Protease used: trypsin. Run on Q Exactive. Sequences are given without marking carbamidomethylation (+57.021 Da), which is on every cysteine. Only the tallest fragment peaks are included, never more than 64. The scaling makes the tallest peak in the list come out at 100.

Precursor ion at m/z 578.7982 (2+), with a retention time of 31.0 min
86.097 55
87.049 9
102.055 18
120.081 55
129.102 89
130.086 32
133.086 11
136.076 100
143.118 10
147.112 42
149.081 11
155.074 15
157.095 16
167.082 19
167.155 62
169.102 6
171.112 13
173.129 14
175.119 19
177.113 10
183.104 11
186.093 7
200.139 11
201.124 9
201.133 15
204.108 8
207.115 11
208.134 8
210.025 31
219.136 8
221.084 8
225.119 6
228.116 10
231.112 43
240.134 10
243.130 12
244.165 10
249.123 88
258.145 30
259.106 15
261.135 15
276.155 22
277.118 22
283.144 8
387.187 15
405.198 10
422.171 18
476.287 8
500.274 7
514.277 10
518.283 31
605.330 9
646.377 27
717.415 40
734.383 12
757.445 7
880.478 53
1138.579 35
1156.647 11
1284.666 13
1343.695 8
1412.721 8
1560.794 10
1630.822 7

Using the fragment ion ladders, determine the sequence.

For the precursor at m/z 578.7982 in charge state 2+, the neutral mass is 1155.582 Da.

Reading the y ions from the C-terminus, with water plus a proton (19.018) as the start:
y1 147.112: +128.094 = K
y2 276.155: +129.043 = E
y3 405.198: +129.043 = E
y4 518.283: +113.085 = L/I
y5 646.377: +128.094 = K
y6 717.415: +71.038 = A
y7 880.478: +163.063 = Y
Between the last y ion and the whole peptide (MH+): 276.11 = a gap, perhaps E + F

So far the sequence reads {276.11}YAKLEEK, with masses in place of the unread parts. Mass does not tell L from I, so L stands for either.

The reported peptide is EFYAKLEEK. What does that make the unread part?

EF weighs 276.111, for the gap of 276.11.
The whole peptide comes to 1155.581 Da, against 1155.582 measured.

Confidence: confident, 99%
Fragment ions:
mz,ion
136.076,immonium Y
129.102,y1-H2O
249.123,a2
86.097,immonium L/I
120.081,immonium F
880.478,y7
147.112,y1
717.415,y6
130.086,y1-NH3
518.283,y4
258.145,y2-H2O
646.377,y5
276.155,y2
277.118,b2
102.055,a1
422.171,b3-H2O
259.106,b2-H2O
387.187,y3-H2O
734.383,b6-H2O
200.139,int(AK)
405.198,y3
514.277,y8^2
476.287,int(YAKL)
500.274,y4-H2O